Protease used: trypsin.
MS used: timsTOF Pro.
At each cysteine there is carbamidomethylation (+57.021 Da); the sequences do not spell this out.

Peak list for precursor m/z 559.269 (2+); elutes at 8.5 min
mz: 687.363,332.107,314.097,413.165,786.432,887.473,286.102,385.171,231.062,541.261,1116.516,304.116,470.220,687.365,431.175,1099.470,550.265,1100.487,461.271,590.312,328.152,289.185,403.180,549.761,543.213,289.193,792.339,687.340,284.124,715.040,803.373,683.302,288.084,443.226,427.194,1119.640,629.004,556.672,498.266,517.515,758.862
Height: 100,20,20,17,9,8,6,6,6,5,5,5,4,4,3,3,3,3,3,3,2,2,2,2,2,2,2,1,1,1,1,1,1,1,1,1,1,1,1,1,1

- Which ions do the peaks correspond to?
    231.062 b2
  289.185 y3
  304.116 a3
  314.097 b3-H2O
  328.152 internal PET
  332.107 b3
  403.180 a4
  413.165 b4-H2O
  431.175 b4
  461.271 y5
  470.220 internal PETAA
  541.261 internal PETAAA
  550.265 precursor-H2O^2
  590.312 y6
  687.365 y7
  786.432 y8
  887.473 y9

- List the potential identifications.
  DDTVPETAAAK
Certainty: 0.99

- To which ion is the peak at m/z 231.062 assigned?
  The peak at m/z 231.062 belongs to b2, i.e. the first 2 residues (DD), charge 1+.

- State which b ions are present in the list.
  b2, b3 and b4.

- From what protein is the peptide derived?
  Uncharacterized protein (Amuc_0987, B2UQT1), residues 70 to 80.

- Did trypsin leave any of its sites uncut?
  Missed cleavages: none.